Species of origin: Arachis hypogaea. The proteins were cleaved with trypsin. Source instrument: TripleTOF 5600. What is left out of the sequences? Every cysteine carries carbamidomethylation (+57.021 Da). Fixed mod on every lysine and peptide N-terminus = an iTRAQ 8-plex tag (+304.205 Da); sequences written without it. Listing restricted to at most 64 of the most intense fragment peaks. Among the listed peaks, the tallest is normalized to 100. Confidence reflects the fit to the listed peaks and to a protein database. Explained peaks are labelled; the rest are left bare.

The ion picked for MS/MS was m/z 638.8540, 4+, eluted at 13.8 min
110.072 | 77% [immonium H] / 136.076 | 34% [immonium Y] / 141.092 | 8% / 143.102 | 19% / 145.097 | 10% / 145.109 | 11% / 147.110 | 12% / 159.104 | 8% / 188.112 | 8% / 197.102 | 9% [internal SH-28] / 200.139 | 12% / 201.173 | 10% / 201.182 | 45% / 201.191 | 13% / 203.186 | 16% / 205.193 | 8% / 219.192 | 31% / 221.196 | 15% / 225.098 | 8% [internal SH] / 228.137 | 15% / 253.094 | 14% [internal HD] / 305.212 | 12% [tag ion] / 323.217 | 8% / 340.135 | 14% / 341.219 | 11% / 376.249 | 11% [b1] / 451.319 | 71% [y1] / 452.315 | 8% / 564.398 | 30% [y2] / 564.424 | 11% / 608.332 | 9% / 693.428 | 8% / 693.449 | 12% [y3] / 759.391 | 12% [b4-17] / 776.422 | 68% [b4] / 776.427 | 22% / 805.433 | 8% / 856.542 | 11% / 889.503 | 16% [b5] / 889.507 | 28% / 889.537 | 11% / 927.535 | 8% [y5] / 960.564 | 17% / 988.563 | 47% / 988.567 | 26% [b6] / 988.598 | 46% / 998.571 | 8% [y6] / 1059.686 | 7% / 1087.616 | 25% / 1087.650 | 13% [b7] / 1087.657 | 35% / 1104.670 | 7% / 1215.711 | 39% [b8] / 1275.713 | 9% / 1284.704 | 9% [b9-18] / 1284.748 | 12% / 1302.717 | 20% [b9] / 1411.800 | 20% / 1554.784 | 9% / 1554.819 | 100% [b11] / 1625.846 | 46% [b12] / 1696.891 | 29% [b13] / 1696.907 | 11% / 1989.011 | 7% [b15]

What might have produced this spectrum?
AREDLVVQSHDAAYEIK
How sure: almost certain, 99%

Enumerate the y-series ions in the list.
y1, y2, y3, y5 and y6.

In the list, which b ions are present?
b1, b4, b5, b6, b7, b8, b9, b11, b12, b13 and b15.